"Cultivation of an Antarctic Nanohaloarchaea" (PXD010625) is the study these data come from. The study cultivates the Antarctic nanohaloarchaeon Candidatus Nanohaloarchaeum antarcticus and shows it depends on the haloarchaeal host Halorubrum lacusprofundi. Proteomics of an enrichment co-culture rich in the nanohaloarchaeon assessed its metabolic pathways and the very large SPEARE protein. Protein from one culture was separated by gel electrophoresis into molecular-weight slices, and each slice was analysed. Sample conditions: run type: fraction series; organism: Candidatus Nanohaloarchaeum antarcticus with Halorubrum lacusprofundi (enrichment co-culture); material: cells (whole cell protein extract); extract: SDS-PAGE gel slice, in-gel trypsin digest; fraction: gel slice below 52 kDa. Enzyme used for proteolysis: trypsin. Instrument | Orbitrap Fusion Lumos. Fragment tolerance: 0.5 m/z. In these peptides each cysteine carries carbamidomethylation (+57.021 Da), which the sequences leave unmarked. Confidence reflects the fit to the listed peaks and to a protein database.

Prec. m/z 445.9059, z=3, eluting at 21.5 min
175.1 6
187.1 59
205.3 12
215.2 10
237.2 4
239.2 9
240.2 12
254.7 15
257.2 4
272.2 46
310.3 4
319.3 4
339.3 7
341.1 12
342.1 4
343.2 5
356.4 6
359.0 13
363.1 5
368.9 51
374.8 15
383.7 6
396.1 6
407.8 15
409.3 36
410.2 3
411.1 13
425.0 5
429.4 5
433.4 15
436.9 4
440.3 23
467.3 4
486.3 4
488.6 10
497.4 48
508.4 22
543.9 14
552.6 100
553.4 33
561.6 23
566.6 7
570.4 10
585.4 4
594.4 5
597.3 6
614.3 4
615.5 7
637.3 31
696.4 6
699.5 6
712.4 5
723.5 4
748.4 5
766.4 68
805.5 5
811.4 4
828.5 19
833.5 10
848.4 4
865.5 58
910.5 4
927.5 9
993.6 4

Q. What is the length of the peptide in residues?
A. It has 11 residues.

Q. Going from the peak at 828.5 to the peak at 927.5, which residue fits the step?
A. The residue matching the gap of 99.0 is valine (V), residue mass 99.1.

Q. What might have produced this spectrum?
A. DVQKVEEVHPR
Certainty: 0.99
Also possible: -

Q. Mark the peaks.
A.
* 175.1 = y1
* 187.1 = a2
* 205.3 = y3^2
* 215.2 = b2
* 254.7 = y4^2
* 272.2 = y2
* 319.3 = y5^2
* 343.2 = b3
* 374.8 = y6-H2O^2 or y9^3
* 383.7 = y6^2
* 407.8 = y10^3
* 409.3 = y3
* 410.2 = y3 isotope
* 433.4 = y7^2
* 440.3 = parent-H2O^3
* 497.4 = y8^2
* 508.4 = y4
* 561.6 = y9^2
* 570.4 = b5
* 637.3 = y5
* 699.5 = b6
* 748.4 = y6-H2O
* 766.4 = y6
* 811.4 = b7-NH3
* 828.5 = b7
* 848.4 = y7-NH3
* 865.5 = y7
* 910.5 = b8-NH3
* 927.5 = b8
* 993.6 = y8

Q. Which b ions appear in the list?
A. b2, b3, b5, b6, b7 and b8.